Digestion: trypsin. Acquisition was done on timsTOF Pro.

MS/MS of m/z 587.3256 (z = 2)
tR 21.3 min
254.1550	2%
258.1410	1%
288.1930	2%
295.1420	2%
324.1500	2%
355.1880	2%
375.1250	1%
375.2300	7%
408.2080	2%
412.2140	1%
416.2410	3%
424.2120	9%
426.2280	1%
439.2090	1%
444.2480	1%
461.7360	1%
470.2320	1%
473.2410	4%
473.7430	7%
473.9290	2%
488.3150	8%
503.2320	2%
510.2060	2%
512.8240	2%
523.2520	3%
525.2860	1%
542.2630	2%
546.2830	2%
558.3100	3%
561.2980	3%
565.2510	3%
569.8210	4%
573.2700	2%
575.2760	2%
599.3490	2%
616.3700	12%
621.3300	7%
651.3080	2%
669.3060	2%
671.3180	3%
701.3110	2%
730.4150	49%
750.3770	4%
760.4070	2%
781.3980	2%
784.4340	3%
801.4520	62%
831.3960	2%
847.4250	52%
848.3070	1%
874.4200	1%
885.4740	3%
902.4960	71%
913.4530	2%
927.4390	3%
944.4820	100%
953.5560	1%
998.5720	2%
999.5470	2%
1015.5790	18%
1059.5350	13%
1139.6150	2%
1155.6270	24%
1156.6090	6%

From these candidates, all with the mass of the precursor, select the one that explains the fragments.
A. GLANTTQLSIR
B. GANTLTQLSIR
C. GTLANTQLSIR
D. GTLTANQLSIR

D, peptide GTLTANQLSIR.

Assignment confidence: 0.99
Ion assignments:
- 375.23: y_3
- 488.32: y_4
- 616.37: y_5
- 730.42: y_6
- 801.45: y_7
- 902.50: y_8
- 1015.58: y_9
- 444.25: b_5
- 999.55: b_10
- 599.35: y_5-NH3
- 784.43: y_7-NH3
- 885.47: y_8-NH3
- 426.23: b_5-H2O
- 669.31: b_7-NH3